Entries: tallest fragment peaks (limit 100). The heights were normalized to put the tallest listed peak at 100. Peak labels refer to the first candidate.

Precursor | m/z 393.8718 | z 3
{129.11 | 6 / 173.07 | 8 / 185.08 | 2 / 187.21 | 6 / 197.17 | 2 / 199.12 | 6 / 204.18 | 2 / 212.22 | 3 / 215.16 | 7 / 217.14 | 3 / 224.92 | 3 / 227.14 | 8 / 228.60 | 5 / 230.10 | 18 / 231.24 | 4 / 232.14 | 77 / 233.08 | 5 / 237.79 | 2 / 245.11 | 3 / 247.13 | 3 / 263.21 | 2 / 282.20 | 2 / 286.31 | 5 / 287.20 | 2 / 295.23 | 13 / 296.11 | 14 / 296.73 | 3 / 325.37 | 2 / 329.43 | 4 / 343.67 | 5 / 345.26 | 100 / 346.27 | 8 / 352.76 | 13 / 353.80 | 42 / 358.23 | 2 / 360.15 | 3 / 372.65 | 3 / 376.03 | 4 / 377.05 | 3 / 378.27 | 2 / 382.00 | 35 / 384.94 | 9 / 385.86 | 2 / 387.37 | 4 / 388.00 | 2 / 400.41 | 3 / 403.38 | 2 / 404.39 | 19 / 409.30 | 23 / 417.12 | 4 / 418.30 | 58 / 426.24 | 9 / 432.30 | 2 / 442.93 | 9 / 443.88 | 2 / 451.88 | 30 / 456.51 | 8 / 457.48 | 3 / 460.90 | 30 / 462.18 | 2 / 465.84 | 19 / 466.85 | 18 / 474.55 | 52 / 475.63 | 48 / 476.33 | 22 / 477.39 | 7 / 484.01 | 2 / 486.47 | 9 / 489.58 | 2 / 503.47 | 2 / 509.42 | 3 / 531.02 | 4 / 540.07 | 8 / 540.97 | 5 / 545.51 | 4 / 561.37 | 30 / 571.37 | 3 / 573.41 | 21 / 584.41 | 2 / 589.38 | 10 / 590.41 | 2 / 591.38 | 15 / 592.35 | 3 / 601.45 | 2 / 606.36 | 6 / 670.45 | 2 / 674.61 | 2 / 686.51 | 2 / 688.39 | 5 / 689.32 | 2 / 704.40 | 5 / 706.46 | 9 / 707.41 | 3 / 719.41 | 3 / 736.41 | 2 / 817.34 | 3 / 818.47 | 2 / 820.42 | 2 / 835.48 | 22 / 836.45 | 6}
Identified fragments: 232.14 is y(2) +GR; 345.26 is y(3) +L; 589.38 is y(5) +DE; 295.23 is y(5)^2+; 704.40 is y(6) +D; 352.76 is y(6)^2+; 426.24 is y(7)^2+ +F; 540.07 is y(9)^2+ +KV; 230.10 is b(2) +TK; 476.33 is b(4) +VF; 591.38 is b(5) +D; 296.11 is b(5)^2+; 706.46 is b(6) +D; 353.80 is b(6)^2+; 835.48 is b(7) +E; 418.30 is b(7)^2+; 215.16 is y(2)-17; 212.22 is b(2)-18; 688.39 is b(6)-18; 409.30 is b(7)-18^2+; 465.84 is b(8)-18^2+; 474.55 is b(8)^2+ or y(4); 477.39 is b(4) isotope; 590.41 is y(5) isotope; 592.35 is b(5) isotope; 707.41 is b(6) isotope; 836.45 is b(7) isotope
Possible peptides: {"TKVFDDELGR": 0.99}
PTMs: none
Formula: C51H82N14O18
Monoisotopic mass: 1178.5932 Da
Explained intensity: 55%
Bonds covered: 8 of 9
Observed mass: 1178.594 Da

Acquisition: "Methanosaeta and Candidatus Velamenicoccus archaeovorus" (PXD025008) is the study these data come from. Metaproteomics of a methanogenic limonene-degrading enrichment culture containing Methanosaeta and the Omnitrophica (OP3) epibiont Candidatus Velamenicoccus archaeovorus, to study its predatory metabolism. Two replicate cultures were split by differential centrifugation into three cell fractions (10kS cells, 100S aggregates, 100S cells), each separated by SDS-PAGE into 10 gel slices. Recorded for this sample: run type: fraction series; organism: Methanosaeta and Candidatus Velamenicoccus archaeovorus (enrichment culture); material: cells; medium: methanogenic medium with limonene as carbon source; fraction: gel slice 10. Enzyme used for proteolysis: trypsin. Acquisition: CID on LTQ Orbitrap Velos. The fragment scans are low resolution (about ±0.5 m/z).